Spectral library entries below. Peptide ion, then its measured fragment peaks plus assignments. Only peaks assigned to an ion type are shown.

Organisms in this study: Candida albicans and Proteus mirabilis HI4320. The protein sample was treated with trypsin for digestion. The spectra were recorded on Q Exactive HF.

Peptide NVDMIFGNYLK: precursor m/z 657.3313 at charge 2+
120.081 | 27 "imm(F)"
129.103 | 19 "y1-H2O"
130.086 | 12 "y1-NH3"
136.076 | 30 "imm(Y)"
147.113 | 12 "y1"
186.124 | 100 "a2"
197.093 | 13 "b2-NH3"
214.119 | 37 "b2"
247.075 | 14 "internal-DM"
260.197 | 9 "y2"
319.141 | 16 "internal-FGN"
329.146 | 30 "b3"
594.327 | 11 "y5"
741.389 | 12 "y6"
Est. probability: 0.99

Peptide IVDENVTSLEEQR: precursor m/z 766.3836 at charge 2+
175.119 | 41 "y1"
185.165 | 78 "a2"
213.160 | 28 "b2"
215.104 | 8 "internal-VD"
244.092 | 9 "internal-EN"
245.077 | 23 "internal-DE"
303.176 | 33 "y2"
328.186 | 22 "b3"
359.119 | 30 "internal-DEN"
432.221 | 20 "y3"
458.188 | 18 "internal-VDEN"
561.258 | 15 "y4"
571.264 | 9 "b5"
674.346 | 12 "y5"
761.375 | 38 "y6"
862.427 | 100 "y7"
961.494 | 24 "y8"
1075.541 | 23 "y9"
1204.568 | 11 "y10"
1319.590 | 33 "y11"
Est. probability: 0.99

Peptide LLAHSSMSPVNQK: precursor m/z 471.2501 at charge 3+
129.102 | 100 "y1-H2O"
130.087 | 40 "y1-NH3"
147.113 | 57 "y1"
199.181 | 48 "a2"
227.175 | 16 "b2"
257.161 | 16 "y2-H2O"
258.144 | 51 "y2-NH3"
275.171 | 21 "y2"
296.136 | 25 "internal-AHS"
311.170 | 36 "internal-PVN"
322.187 | 23 "internal-LAH"
372.187 | 41 "y3-NH3"
389.215 | 81 "y3"
435.271 | 19 "b4"
439.228 | 18 "internal-PVNQ"
488.282 | 45 "y4"
522.305 | 12 "b5"
568.307 | 16 "y5-NH3"
585.336 | 83 "y5"
591.325 | 17 "b6-H2O"
609.335 | 18 "b6"
672.368 | 24 "y6"
Est. probability: 0.99

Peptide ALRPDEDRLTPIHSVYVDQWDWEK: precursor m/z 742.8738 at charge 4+
129.102 | 33 "y1-H2O"
130.086 | 27 "y1-NH3"
136.076 | 42 "imm(Y)"
147.113 | 41 "y1"
157.133 | 12 "a2"
159.091 | 65 "imm(W)"
159.112 | 19 "internal-SV-CO"
187.107 | 11 "internal-SV"
207.086 | 11 "internal-HS-H2O"
225.098 | 12 "internal-HS"
235.144 | 19 "internal-VY-CO"
244.092 | 24 "internal-DQ"
258.144 | 18 "y2-H2O"
263.138 | 8 "internal-VY"
276.154 | 12 "y2"
341.229 | 21 "b3"
462.233 | 35 "y3"
534.614 | 12 "b14³⁺"
553.308 | 38 "b5"
577.262 | 25 "y4"
584.309 | 20 "b10²⁺"
682.351 | 14 "b6"
689.376 | 100 "b12²⁺"
757.905 | 11 "b13²⁺"
763.335 | 18 "y5"
792.915 | 9 "b14-NH3²⁺"
797.376 | 13 "b7"
874.370 | 9 "y6-NH3"
891.398 | 12 "y6"
1006.434 | 21 "y7"
1105.503 | 15 "y8"
Est. probability: 0.99